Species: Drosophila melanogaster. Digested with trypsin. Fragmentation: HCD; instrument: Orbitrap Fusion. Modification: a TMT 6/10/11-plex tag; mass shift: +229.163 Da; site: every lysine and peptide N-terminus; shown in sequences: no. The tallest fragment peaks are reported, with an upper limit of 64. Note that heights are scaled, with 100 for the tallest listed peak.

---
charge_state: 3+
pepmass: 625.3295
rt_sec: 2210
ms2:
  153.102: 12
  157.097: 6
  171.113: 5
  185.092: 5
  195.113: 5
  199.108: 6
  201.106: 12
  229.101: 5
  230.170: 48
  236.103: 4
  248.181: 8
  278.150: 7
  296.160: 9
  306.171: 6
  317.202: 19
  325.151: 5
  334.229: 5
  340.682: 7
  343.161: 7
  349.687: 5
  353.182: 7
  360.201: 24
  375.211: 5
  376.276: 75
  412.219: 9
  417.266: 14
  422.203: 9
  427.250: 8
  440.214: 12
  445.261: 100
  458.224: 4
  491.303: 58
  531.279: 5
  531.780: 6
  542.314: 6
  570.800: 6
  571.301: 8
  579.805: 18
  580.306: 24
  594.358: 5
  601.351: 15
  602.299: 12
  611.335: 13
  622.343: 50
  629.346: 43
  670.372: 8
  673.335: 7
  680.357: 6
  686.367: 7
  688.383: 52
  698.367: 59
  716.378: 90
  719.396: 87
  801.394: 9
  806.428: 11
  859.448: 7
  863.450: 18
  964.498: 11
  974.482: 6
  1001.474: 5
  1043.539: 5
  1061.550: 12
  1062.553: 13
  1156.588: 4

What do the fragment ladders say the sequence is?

The 3+ precursor at m/z 625.3295 corresponds to a neutral mass of 1872.967 Da.

Here is the y series, read from the C-terminus and starting from water plus a proton (19.018):
y1 376.276: +357.258 = K(+229.16)
y2 491.303: +115.027 = D
y3 622.343: +131.040 = M
y4 719.396: +97.053 = P
y5 806.428: +87.032 = S
y6 863.450: +57.022 = G
y7 964.498: +101.048 = T
y8 1061.550: +97.052 = P
Delta mass, final y ion to intact peptide (MH+): 812.42 = residues left unassigned

b series, read from the N-terminus, starting from a proton (1.007):
b1 317.202: +316.195 = S with the terminal +229.16
b2 445.261: +128.059 = Q
b3 542.314: +97.053 = P
b4 629.346: +87.032 = S
b5 716.378: +87.032 = S

b 716.378 plus y 1061.550 differs from the neutral mass plus two protons by 97.05 = P

We match the spectrum to SQPSSPPTGSPMDK, calculated mass 1872.966 Da.

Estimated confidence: 99%
Peak annotations:
445.26	b2
716.38	b5
719.40	y4
376.28	y1
698.37	b5-H2O
491.30	y2
688.38	a5
622.34	y3
230.17	whole tag
629.35	b4
580.31	y9²⁺ iso1
360.20	y4²⁺
317.20	b1
863.45	y6
579.81	y9²⁺
601.35	a4
417.27	a2
1062.55	y8 iso1
611.34	b4-H2O
201.11	int(PM-CO)
1061.55	y8
440.21	int(PPTGS)
964.50	y7
806.43	y5
296.16	int(PPT)
571.30	y9-H2O²⁺ iso1
427.25	b2-H2O
278.15	int(PPT-H2O)
353.18	int(PPTG)
343.16	int(PTGS)
199.11	int(PT)
570.80	y9-H2O²⁺
157.10	int(PS-CO)
542.31	b3
531.78	y8²⁺ iso1
171.11	int(PT-CO)
185.09	int(PS)
531.28	y8²⁺
1043.54	y8-H2O
195.11	int(PP)
229.10	int(PM)